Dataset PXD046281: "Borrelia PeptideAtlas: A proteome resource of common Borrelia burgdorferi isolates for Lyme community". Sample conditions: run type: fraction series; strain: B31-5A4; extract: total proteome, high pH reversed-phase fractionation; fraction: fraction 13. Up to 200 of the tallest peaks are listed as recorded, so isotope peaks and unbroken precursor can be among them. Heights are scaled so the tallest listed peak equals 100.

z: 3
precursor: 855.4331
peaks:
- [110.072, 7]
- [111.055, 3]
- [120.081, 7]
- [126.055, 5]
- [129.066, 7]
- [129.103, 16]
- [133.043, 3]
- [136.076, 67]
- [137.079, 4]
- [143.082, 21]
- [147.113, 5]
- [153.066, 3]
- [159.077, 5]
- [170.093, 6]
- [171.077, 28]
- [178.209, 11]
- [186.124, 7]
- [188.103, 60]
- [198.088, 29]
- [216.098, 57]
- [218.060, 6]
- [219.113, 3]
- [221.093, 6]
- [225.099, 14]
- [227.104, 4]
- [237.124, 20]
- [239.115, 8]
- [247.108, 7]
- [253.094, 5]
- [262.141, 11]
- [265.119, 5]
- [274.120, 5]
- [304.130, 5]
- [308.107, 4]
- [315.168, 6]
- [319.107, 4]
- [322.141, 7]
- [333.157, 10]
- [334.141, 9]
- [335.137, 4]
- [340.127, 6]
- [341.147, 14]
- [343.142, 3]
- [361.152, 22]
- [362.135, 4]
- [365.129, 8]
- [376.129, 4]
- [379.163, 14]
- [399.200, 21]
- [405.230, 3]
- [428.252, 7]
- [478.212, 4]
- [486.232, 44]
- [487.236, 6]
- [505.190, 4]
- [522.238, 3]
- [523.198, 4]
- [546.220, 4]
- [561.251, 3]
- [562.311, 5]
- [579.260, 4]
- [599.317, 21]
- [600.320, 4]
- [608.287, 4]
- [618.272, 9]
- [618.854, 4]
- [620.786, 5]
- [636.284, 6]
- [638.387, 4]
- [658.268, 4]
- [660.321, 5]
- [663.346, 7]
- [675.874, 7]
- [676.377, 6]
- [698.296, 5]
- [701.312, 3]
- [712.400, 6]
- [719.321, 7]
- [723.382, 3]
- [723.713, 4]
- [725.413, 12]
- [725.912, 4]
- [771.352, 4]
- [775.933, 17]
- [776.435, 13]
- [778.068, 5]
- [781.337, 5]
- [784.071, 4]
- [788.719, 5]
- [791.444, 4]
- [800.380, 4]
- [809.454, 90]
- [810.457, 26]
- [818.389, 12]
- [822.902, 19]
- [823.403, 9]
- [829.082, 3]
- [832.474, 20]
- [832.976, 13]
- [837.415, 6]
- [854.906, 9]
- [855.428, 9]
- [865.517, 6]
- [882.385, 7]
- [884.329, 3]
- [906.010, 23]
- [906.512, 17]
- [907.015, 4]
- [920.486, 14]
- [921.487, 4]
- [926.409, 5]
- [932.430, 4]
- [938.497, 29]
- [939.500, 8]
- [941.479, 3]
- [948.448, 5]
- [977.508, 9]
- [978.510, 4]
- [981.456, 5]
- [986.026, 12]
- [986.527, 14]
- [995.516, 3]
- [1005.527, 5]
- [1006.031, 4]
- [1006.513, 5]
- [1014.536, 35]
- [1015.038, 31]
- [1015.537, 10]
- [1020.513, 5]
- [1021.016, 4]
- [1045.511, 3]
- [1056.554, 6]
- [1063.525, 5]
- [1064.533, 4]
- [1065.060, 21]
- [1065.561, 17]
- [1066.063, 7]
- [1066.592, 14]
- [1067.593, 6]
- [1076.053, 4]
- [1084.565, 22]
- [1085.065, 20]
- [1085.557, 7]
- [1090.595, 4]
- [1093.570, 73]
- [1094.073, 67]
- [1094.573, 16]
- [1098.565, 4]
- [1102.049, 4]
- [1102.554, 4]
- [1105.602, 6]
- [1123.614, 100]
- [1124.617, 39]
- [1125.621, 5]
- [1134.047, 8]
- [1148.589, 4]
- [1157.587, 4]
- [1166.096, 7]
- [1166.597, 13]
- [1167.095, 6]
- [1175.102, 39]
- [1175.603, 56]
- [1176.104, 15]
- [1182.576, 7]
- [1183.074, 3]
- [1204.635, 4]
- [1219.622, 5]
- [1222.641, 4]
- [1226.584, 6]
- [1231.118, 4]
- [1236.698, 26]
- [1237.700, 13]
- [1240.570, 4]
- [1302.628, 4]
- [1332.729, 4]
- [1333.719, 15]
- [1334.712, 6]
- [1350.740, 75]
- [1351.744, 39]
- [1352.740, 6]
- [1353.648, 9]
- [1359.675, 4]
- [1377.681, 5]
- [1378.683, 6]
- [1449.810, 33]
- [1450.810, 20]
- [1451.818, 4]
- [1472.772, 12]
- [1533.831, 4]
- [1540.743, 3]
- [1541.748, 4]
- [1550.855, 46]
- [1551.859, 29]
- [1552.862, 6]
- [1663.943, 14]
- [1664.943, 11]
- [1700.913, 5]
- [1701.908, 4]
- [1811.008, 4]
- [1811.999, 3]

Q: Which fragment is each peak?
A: [(147.113, "y1 +K"), (262.141, "y2 +D"), (399.200, "y3 +H"), (486.232, "y4 +S"), (599.317, "y5 +I"), (712.400, "y6 +I"), (809.454, "y7 +P"), (405.230, "y7 2+"), (938.497, "y8 +E"), (1066.592, "y9 +K"), (1123.614, "y10 +G"), (562.311, "y10 2+"), (1236.698, "y11 +I"), (618.854, "y11 2+"), (1350.740, "y12 +N"), (675.874, "y12 2+"), (1449.810, "y13 +V"), (725.413, "y13 2+"), (1550.855, "y14 +T"), (775.933, "y14 2+"), (1663.943, "y15 +L"), (832.474, "y15 2+"), (1811.008, "y16 +F"), (906.010, "y16 2+"), (986.026, "y17 2+ +C[+57.0215]"), (1014.536, "y18 2+ +G"), (1065.060, "y19 2+ +T"), (1093.570, "y20 2+ +G"), (1175.102, "y21 2+ +Y"), (216.098, "b2 +NT"), (379.163, "b3 +Y"), (129.103, "y1-H2O"), (791.444, "y7-H2O"), (920.486, "y8-H2O"), (1105.602, "y10-H2O"), (1332.729, "y12-H2O"), (1333.719, "y12-NH3"), (1533.831, "y14-NH3"), (977.508, "y17-NH3 2+"), (1005.527, "y18-H2O 2+"), (1056.554, "y19-NH3 2+"), (1084.565, "y20-H2O 2+"), (1166.096, "y21-H2O 2+"), (1166.597, "y21-NH3 2+"), (198.088, "b2-H2O"), (361.152, "b3-H2O"), (362.135, "b3-NH3"), (884.329, "b8-NH3"), (188.103, "a2"), (855.428, "prec 3+"), (159.077, "internal GT"), (186.124, "internal GK"), (218.060, "internal GC[+57.0215]"), (221.093, "internal YG"), (225.099, "internal SH"), (227.104, "internal EP"), (237.124, "internal TY-CO"), (247.108, "internal TY-H2O"), (253.094, "internal HD"), (265.119, "internal TY"), (304.130, "internal TYG-H2O"), (308.107, "internal C[+57.0215]F"), (315.168, "internal TVN"), (319.107, "internal TGC[+57.0215]"), (322.141, "internal TYG"), (340.127, "internal SHD"), (365.129, "internal GC[+57.0215]F"), (376.129, "internal GTGC[+57.0215]"), (428.252, "internal LTVN"), (478.212, "internal GC[+57.0215]FL"), (522.238, "internal C[+57.0215]FLT"), (663.346, "internal PIISHD"), (110.072, "immonium H"), (120.081, "immonium F"), (133.043, "immonium C(cam)"), (136.076, "immonium Y"), (137.079, "immonium Y 13C"), (487.236, "y4 13C"), (600.320, "y5 13C"), (676.377, "y12 2+ 13C"), (725.912, "y13 2+ 13C"), (776.435, "y14 2+ 13C"), (810.457, "y7 13C"), (832.976, "y15 2+ 13C"), (906.512, "y16 2+ 13C"), (907.015, "y16 2+ 13C2"), (921.487, "y8-H2O 13C"), (939.500, "y8 13C"), (986.527, "y17 2+ 13C"), (1006.031, "y18-H2O 2+ 13C"), (1015.038, "y18 2+ 13C"), (1015.537, "y18 2+ 13C2"), (1065.561, "y19 2+ 13C"), (1066.063, "y19 2+ 13C2"), (1067.593, "y9 13C"), (1085.065, "y20-H2O 2+ 13C"), (1085.557, "y20-H2O 2+ 13C2"), (1094.073, "y20 2+ 13C"), (1094.573, "y20 2+ 13C2"), (1124.617, "y10 13C"), (1125.621, "y10 13C2"), (1167.095, "y21-NH3 2+ 13C"), (1175.603, "y21 2+ 13C"), (1176.104, "y21 2+ 13C2"), (1237.700, "y11 13C"), (1334.712, "y12-NH3 13C"), (1351.744, "y12 13C"), (1352.740, "y12 13C2"), (1450.810, "y13 13C"), (1451.818, "y13 13C2"), (1551.859, "y14 13C"), (1552.862, "y14 13C2"), (1664.943, "y15 13C"), (1811.999, "y16 13C")]

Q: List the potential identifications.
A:
- NTYGTGC[+57.0215]FLTVNIGKEPIISHDK: high